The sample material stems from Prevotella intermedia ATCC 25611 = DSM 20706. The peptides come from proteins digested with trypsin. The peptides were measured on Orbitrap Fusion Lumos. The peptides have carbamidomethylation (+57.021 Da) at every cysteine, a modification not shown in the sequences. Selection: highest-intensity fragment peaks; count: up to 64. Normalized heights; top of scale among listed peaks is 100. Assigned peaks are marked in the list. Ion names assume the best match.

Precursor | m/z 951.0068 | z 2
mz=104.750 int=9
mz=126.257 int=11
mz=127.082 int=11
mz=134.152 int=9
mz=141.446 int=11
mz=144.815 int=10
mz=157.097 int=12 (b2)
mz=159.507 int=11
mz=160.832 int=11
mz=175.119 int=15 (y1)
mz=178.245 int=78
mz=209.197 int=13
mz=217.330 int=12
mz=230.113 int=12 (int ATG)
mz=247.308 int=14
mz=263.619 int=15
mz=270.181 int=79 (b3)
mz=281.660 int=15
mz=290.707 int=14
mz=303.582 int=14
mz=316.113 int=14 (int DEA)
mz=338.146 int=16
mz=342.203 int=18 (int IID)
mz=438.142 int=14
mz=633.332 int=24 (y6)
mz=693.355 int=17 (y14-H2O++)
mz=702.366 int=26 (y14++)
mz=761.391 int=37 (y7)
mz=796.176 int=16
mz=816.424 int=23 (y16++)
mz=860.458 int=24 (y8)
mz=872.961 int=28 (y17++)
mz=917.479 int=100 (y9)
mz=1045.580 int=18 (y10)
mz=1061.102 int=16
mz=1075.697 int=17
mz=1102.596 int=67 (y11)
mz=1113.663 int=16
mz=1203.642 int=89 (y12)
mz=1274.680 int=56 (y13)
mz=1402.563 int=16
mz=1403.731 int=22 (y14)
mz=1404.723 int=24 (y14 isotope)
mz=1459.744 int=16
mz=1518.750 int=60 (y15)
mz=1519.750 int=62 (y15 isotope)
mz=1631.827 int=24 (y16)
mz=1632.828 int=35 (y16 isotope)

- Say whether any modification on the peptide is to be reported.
  The answer is no.

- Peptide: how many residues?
  Its length is 19 residues.

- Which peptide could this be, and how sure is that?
  GVIIDEATGKGVQGVTSNR
Probability: 99%